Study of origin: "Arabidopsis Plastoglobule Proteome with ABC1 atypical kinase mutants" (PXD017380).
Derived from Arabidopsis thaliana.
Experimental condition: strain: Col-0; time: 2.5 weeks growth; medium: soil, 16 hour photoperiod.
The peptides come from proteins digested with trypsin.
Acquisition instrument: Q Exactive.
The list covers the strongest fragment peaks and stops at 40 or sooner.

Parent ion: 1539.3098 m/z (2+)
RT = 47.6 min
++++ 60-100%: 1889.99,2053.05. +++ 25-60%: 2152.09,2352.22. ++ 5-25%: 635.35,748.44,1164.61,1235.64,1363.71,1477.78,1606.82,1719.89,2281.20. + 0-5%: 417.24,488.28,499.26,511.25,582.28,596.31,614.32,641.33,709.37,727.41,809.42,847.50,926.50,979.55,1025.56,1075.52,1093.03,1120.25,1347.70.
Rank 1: VVSVGDGIAQVYGLNEIQAGEMVLFANGVK - very likely
Intensity explained: 74%
Cleavages seen: 14 of 29
Observed mass: 3076.605 Da
Stretches of unproven order: V1-G7, A9-Q10, G13-L14, N15-I17, G20-M22, N27-K30
Annotation:
417.24	y4
488.28	y5
596.31	b7-H2O
614.32	b7
635.35	y6
727.41	b8
748.44	y7
847.50	y8
926.50	b10
1025.56	b11
1164.61	y11
1235.64	y12
1363.71	y13
1719.89	y16
1889.99	y18
2053.05	y19
2152.09	y20